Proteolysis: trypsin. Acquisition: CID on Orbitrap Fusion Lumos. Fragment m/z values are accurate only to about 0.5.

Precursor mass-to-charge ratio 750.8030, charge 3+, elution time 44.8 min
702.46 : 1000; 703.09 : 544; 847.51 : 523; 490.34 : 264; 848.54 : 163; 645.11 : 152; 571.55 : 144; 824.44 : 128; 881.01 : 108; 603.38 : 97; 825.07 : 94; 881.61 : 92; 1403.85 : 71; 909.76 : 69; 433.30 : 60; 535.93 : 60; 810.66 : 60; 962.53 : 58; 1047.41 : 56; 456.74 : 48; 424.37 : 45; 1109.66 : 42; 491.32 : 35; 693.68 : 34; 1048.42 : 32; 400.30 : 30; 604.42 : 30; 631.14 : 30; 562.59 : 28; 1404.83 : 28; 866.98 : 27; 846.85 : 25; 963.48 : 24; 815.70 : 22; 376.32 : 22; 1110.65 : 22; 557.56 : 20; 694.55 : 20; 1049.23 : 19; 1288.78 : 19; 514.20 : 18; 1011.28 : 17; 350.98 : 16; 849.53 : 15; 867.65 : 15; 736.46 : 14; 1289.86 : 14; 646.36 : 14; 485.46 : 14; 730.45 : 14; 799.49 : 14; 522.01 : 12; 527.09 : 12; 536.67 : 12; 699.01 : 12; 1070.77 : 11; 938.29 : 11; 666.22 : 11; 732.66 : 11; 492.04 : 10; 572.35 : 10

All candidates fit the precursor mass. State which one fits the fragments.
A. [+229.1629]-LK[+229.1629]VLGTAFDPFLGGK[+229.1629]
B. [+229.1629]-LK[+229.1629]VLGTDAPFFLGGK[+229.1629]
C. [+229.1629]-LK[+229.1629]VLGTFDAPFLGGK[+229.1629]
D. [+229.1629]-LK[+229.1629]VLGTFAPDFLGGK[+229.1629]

A; [+229.1629]-LK[+229.1629]VLGTAFDPFLGGK[+229.1629]. Matching the b and y ions to the spectrum gives 24 for A, 15 for B, 19 for C and 19 for D.

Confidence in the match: 99%
Assigned peaks:
376.32,y1
400.30,b3^2+
424.37,y6^2+
433.30,y2
456.74,b4^2+
490.34,y3
491.32,y3 13C
535.93,b6^2+
571.55,b7^2+
603.38,y4
604.42,y4 13C
645.11,b8^2+
702.46,b9^2+
824.44,b11^2+
847.51,y6
848.54,y6 13C
881.01,b12^2+
909.76,b13^2+
962.53,y7
963.48,y7 13C
1070.77,b6
1109.66,y8
1110.65,y8 13C
1288.78,b8
1289.86,b8 13C
1403.85,b9
1404.83,b9 13C